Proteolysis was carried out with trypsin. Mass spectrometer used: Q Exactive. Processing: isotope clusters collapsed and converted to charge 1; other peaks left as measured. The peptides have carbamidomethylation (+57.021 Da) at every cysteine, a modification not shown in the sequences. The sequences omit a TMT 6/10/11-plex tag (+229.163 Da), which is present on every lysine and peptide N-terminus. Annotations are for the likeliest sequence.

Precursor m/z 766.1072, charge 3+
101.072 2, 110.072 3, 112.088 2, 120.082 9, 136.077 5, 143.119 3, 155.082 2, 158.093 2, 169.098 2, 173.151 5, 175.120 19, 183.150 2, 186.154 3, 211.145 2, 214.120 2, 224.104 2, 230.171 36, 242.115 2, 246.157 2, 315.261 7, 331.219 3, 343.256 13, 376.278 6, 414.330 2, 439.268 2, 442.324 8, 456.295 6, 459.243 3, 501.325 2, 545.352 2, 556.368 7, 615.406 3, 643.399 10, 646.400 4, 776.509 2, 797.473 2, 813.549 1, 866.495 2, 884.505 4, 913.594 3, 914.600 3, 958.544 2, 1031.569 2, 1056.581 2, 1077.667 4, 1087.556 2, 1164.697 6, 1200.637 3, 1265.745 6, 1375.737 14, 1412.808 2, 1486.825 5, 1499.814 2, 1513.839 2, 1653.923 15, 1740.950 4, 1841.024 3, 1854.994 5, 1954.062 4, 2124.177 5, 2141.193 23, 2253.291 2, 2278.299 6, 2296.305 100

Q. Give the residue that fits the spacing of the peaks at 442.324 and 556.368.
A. Gap: 114.044 | Match: asparagine (N) | Residue mass: 114.043

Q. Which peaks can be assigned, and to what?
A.
- immonium R-NH3, 112.088
- immonium F, 120.082
- immonium Y, 136.077
- y1-NH3, 158.093
- y1, 175.120
- int. SPG-H2O, 224.104
- intact tag, 230.171
- int. SPG, 242.115
- y2, 246.157
- a1, 315.261
- b1, 343.256
- a2, 414.330
- y4-NH3, 439.268
- b2, 442.324
- y4, 456.295
- b3, 556.368
- a4, 615.406
- b4, 643.399
- b6, 797.473
- y5, 813.549
- b7-H2O, 866.495
- b7, 884.505
- y6, 914.600
- b8, 1031.569
- y7, 1077.667
- y8, 1164.697
- y9, 1265.745
- y10, 1412.808
- y13, 1653.923
- y14, 1740.950
- b13, 1841.024
- y15, 1854.994
- y16, 1954.062
- precursor, 2296.305

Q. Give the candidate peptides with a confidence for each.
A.
- LVNSPGSFTSYTKPIAR	very strong, 99%

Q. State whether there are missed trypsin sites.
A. No, none.